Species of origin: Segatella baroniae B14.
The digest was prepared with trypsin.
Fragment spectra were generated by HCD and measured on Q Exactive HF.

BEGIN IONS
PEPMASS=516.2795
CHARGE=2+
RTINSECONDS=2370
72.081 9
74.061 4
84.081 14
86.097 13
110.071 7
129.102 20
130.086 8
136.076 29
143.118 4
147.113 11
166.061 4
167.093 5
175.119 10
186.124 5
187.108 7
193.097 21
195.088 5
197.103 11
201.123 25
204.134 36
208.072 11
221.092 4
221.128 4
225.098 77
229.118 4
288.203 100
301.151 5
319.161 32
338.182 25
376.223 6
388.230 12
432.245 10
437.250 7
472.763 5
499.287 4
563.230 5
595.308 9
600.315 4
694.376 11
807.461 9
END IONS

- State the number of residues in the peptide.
  The peptide has 9 residues.

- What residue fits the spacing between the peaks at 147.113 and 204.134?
  The separation is 57.021, consistent with glycine (G) at residue mass 57.021.

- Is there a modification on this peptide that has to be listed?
  Yes, it has deamidation on N7.

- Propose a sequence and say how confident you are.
  SHIVYLN[Deamidated]GK (99%)

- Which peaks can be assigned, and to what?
  * 225.098 = b2+
* 204.134 = y2+
* 319.161 = y3+
* 136.076 = imm Y
* 201.123 = int. LN[Deamidated]-CO
* 338.182 = b3+
* 129.102 = y1-H2O+
* 84.081 = imm K-NH3
* 86.097 = imm L/I
* 694.376 = y6+
* 147.113 = y1+
* 197.103 = a2+
* 432.245 = y4+
* 72.081 = imm V
* 807.461 = y7+
* 595.308 = y5+
* 130.086 = y1-NH3+
* 187.108 = y2-NH3+
* 110.071 = imm H
* 437.250 = b4+
* 376.223 = int. IVY
* 186.124 = y2-H2O+
* 472.763 = y8++
* 301.151 = y3-H2O+
* 229.118 = int. LN[Deamidated]
* 600.315 = b5+

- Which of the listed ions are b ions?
  b2, b3, b4 and b5.

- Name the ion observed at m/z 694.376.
  m/z 694.376 is identified as y6+, representing the last 6 residues (VYLNGK), charge 1+.